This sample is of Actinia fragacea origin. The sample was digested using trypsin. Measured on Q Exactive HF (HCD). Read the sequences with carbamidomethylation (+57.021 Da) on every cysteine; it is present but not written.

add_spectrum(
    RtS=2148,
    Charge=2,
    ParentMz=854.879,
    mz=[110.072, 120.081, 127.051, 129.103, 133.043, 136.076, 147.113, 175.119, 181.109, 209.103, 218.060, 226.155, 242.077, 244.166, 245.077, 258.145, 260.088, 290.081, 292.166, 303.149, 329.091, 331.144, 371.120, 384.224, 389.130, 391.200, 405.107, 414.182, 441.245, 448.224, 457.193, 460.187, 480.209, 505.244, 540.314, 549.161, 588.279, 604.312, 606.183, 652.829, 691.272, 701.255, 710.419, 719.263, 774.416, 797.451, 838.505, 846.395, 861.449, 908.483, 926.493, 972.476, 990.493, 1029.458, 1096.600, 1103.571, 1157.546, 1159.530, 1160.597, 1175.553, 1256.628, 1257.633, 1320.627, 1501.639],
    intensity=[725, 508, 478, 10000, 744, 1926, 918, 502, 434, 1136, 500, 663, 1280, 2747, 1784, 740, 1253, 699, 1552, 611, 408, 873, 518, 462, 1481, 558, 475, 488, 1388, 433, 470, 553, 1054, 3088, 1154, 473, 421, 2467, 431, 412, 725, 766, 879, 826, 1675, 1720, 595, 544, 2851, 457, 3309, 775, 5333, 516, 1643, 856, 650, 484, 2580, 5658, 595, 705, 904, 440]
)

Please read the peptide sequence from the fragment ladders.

Taking the precursor at m/z 854.879 with its charge of 2+, we get a neutral mass of 1707.743 Da.

Here is the y series, read from the C-terminus and starting from water plus a proton (19.018):
y1 147.113: +128.095 = K
y2 244.166: +97.053 = P
y3 391.200: +147.034 = M(+15.99)
y4 448.224: +57.024 = G
y5 505.244: +57.020 = G
y6 604.312: +99.068 = V
y8 774.416: +170.104 = a gap, perhaps A + V, or G + L/I
y9 861.449: +87.033 = S
y10 990.493: +129.044 = E
y11 1103.571: +113.078 = L/I
y12 1160.597: +57.026 = G
y13 1320.627: +160.030 = C(+57.02)
Last y ion to MH+: 388.12 = a stretch that the mass alone does not identify

b ions in order from the N-terminus, measured from a proton (1.007):
b ion 260.088: +259.081 = a gap, perhaps C(+57.02) + V, or M + Q
b ion 389.130: +129.042 = E
b ion 549.161: +160.031 = C(+57.02)
b ion 606.183: +57.022 = G
b ion 719.263: +113.080 = L/I

These steps get as far as <259.081>ECGLES<170.104>VGGM(+15.99)PK, leaving the gaps open. L = Leu or Ile.

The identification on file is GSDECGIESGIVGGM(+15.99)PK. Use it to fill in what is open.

GSD accounts for the 259.081 gap (calc. 259.080).
GI accounts for the 170.104 gap (calc. 170.106).
Whole peptide: calculated 1707.744 Da, measured 1707.743.

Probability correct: 99%
Fragment matches: b2-H2O+ 127.051, y1-H2O+ 129.103, imm. C(cam) 133.043, y1+ 147.113, y2-H2O+ 226.155, b3-H2O+ 242.077, y2+ 244.166, internal-SGI 258.145, b3+ 260.088, internal-CGI 331.144, b4-H2O+ 371.120, y4-CH4SO+ 384.224, b4+ 389.130, y3+ 391.200, internal-DEC 405.107, y5-CH4SO+ 441.245, y4+ 448.224, internal-ECGI 460.187, y5+ 505.244, y6-CH4SO+ 540.314, b5+ 549.161, y6+ 604.312, b6+ 606.183, a7+ 691.272, b7-H2O+ 701.255, y8-CH4SO+ 710.419, b7+ 719.263, y8+ 774.416, y9-CH4SO+ 797.451, y9+ 861.449, y10-CH4SO+ 926.493, y10-H2O+ 972.476, y10+ 990.493, y12-CH4SO+ 1096.600, y11+ 1103.571, y12+ 1160.597, y13-CH4SO+ 1256.628, y13-CH4SO+ M+1 1257.633, y13+ 1320.627